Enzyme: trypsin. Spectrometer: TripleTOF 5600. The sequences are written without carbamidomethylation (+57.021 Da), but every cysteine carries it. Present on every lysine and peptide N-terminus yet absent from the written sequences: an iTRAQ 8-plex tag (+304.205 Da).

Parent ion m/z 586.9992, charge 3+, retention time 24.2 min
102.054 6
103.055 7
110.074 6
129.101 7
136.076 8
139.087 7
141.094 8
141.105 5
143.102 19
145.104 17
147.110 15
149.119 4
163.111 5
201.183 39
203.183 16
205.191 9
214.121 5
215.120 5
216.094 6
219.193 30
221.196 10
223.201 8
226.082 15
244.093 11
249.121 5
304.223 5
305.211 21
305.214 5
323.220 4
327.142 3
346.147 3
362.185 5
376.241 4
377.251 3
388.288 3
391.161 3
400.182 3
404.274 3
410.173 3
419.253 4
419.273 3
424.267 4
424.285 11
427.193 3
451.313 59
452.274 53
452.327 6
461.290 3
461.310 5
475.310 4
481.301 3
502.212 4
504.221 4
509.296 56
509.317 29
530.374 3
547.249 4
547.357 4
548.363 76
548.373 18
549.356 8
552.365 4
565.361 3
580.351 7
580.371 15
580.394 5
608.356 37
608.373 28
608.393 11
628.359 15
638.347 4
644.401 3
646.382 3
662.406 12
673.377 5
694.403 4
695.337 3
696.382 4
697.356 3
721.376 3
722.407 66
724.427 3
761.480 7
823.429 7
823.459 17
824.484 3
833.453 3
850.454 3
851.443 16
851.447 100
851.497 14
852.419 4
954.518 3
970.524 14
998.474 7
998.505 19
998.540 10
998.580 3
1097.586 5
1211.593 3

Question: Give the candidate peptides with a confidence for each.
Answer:
#1 FGVNEFVNPK (high, 99%)

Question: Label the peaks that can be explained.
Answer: 102.05 = Imm-E | 305.21 = cleaved tag | 400.18 = int(GVNE) | 424.29 = a1 | 451.31 = y1 | 452.27 = b1 | 481.30 = a2 | 509.30 = b2 | 548.37 = y2 | 580.37 = a3 | 608.37 = b3 | 644.40 = y3-H2O | 662.41 = y3 | 722.41 = b4 | 761.48 = y4 | 823.46 = a5 | 833.45 = b5-H2O | 851.45 = b5 | 970.52 = a6 | 998.51 = b6 | 1097.59 = b7

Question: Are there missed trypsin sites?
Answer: Zero missed sites.